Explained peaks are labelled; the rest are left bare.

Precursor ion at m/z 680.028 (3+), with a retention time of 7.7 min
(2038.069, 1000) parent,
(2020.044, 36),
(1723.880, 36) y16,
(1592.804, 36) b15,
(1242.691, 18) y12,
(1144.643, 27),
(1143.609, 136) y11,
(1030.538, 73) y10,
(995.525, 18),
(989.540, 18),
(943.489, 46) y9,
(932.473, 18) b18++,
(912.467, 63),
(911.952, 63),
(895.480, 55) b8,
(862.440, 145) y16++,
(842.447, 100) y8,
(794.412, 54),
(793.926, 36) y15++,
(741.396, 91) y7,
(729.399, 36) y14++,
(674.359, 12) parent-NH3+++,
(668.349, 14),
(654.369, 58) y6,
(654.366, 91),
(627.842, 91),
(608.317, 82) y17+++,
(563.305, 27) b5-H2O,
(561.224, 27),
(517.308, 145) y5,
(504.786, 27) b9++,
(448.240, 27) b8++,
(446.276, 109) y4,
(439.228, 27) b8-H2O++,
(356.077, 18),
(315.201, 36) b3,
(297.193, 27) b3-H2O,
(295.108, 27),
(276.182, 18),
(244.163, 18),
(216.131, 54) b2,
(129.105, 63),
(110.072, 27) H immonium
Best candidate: SKVHENTVISTTSHAGTIR 99%
Matched intensity: 79%
Backbone bonds with an ion: 14 of 18
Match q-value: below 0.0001
Measured neutral mass: 2037.062 Da
Stretches of unproven order: S1-K2, N6-T7, G16-I18

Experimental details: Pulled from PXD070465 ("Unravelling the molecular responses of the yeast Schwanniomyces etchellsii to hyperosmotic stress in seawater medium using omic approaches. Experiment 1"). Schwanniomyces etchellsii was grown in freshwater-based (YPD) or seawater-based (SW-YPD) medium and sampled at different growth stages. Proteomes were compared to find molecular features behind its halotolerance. The digesting enzyme was trypsin. Data were collected on TripleTOF 6600+.